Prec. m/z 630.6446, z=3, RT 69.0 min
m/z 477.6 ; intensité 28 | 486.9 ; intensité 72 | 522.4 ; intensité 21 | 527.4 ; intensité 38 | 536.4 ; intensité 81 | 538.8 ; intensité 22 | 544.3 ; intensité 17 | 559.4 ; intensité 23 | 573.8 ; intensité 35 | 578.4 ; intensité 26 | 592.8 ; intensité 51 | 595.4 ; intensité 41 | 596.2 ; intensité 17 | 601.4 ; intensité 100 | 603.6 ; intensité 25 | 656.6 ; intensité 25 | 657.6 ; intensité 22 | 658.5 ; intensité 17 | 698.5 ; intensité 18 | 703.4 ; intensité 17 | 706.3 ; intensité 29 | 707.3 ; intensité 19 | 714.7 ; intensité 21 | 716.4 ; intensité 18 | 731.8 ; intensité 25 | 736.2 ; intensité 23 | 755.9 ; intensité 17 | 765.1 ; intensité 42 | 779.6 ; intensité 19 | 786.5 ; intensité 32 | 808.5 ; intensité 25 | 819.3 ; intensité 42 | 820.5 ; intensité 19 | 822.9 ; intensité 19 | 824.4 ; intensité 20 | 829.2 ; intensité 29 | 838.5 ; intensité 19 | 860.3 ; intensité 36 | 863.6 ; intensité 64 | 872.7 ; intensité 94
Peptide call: (fo)-HHEILQWVLQTDSQQ (prob. 80%)
Measured neutral mass: 1888.912 Da
Fragment matches: b14++ (872.7), b8++ (536.4), b7++ (486.9), b9++ (592.8), b12++ (765.1), y7 (819.3), b6 (786.5), y6 (706.3), y5 (578.4), b13++ (808.5), y7 isotope (820.5)

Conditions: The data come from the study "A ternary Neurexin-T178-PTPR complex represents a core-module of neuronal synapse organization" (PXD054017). The study's record names Mus musculus and Rattus norvegicus. Brain or neuron membrane fractions solubilized in CL-91, affinity-purified, run briefly on SDS-PAGE, lanes cut in two sections, in-gel trypsin digest; nanoLC C18, acetic acid/acetonitrile gradient, Orbitrap Elite (CID top10) or Q Exactive HF-X (HCD top25), positive mode. The digestion used trypsin. Low-resolution MS/MS; allow 0.5 m/z on fragment masses.